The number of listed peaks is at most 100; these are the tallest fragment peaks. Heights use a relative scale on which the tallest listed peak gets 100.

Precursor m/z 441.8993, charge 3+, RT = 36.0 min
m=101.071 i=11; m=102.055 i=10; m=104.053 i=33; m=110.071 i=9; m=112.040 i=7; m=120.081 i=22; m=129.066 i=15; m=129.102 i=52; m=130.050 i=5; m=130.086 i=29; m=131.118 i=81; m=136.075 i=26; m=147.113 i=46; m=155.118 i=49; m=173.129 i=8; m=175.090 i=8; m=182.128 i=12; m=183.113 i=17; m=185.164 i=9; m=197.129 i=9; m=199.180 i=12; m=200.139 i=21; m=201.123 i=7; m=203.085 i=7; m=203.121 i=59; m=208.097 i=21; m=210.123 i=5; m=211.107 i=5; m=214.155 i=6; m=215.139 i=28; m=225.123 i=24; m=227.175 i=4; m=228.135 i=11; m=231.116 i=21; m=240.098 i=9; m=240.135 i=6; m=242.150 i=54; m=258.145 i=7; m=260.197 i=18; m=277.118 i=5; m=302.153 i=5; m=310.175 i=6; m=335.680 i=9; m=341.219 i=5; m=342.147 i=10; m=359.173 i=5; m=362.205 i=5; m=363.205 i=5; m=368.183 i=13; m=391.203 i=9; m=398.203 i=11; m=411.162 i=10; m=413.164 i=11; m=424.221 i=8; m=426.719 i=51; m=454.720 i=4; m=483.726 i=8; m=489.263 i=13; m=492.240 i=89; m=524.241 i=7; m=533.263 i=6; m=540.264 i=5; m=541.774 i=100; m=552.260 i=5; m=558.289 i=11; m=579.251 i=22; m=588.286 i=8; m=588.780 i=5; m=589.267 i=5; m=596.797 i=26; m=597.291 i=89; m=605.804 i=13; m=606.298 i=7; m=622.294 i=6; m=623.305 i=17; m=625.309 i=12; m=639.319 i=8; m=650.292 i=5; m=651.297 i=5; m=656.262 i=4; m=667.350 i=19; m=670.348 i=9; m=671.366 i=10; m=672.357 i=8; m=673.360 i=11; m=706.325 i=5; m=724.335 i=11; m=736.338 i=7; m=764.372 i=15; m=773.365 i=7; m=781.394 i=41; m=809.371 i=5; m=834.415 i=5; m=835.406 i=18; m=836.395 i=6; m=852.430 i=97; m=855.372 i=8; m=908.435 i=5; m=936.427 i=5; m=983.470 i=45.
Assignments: y1 +K (147.113), y2 +Y (310.175), y3 +N (424.221), y5 +SR (667.350), y6 +N (781.394), y6^2+ (391.203), y7 +A (852.430), y7^2+ (426.719), y8 +M (983.470), y8^2+ (492.240), y9^2+ +V (541.774), y10^2+ +Q (605.804), b2 +LQ (242.150), b3 +V (341.219), y1-18 (129.102), y1-17 (130.086), y6-17 (764.372), y7-18 (834.415), y7-17 (835.406), y8-17^2+ (483.726), y9-17^2+ (533.263), y10-18^2+ (596.797), y10-17^2+ (597.291), b2-17 (225.123), a2 (214.155), int(MA-28) (175.090), int(QV-28) (200.139), int(MA) (203.085), int(VM-28) (203.121), int(QV) (228.135), int(VM) (231.116), int(VMA) (302.153), int(QVM) (359.173), imm. Q (101.071), imm. M (104.053), imm. Y (136.075)
Assignment: LQVMANSRNYK
Confidence: 99%
Modified residues: none
Elemental formula: C56H94N18O17S
Calculated monoisotopic mass: 1322.6765 Da
Error: -0.3 ppm
Intensity explained: 60%
Backbone bonds with an ion: 9 of 10
Protein match: Lysine--tRNA ligase (KARS1, Q15046)
Organism: Homo sapiens
Residues the ladder does not order: S7-R8

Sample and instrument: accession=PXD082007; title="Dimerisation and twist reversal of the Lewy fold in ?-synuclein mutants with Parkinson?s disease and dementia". The analysed material came from Homo sapiens. Recorded for this sample: material: brain; extract: sarkosyl-insoluble fraction; method: label-free LC-MS/MS, Q Exactive Plus. Digestion enzyme: trypsin. For these spectra the fragmentation method was HCD.